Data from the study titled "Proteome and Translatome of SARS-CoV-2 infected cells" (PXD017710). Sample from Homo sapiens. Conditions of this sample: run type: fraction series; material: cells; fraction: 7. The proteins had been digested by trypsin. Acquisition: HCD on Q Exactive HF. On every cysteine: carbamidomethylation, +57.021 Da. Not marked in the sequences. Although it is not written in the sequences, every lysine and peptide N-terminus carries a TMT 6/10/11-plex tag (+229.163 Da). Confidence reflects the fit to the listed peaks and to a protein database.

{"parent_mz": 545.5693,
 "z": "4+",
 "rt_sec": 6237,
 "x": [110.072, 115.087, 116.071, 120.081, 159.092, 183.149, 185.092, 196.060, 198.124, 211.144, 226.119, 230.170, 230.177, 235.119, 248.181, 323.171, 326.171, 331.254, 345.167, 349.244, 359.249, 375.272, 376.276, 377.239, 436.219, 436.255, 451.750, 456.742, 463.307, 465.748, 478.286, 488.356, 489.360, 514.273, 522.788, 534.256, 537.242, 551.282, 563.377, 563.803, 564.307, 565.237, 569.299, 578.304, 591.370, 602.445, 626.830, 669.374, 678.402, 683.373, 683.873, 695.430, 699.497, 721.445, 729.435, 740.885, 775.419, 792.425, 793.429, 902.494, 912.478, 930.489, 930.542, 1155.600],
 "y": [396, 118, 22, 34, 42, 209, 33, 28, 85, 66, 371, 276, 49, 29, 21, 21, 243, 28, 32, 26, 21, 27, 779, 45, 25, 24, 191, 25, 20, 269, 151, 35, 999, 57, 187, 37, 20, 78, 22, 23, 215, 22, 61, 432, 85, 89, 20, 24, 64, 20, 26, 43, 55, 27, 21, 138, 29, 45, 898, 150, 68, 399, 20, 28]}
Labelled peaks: 376.276 y1+ | 489.360 y2+ | 602.445 y3+ | 699.497 y4+ | 377.239 b1+ | 478.286 b2+ | 591.370 b3+ | 678.402 b4+ | 793.429 b5+ | 930.489 b6+ | 465.748 b6++ | 514.273 b7++ | 1155.600 b8+ | 578.304 b8++ | 626.830 b9++ | 683.373 b10++ | 740.885 b11++ | 902.494 b14++ | 359.249 y1-NH3+ | 775.419 b5-H2O+ | 912.478 b6-H2O+ | 456.742 b6-H2O++ | 569.299 b8-H2O++ | 349.244 a1+ | 563.377 a3+ | 183.149 int. PI-CO | 198.124 int. PQ-CO | 211.144 int. PI | 226.119 int. PQ | 235.119 int. HP | 323.171 int. PQP | 326.171 int. PID | 436.255 int. PQPI | 551.282 int. PQPID | 110.072 immonium H | 120.081 immonium F | 230.170 intact tag | 683.873 b10++ isotope
Best candidate: FTISDHPQPIDPLLK, probability 99%
Monoisotopic mass: 2178.2454 Da | Intensity explained: 83% | Bond coverage: 14 of 14 | Protein match: Cullin-associated NEDD8-dissociated protein 1 (CAND1, Q86VP6) | Position in protein: 991-1005 | Species: Homo sapiens | Observed mass: 2178.248 Da | Order taken from the database: none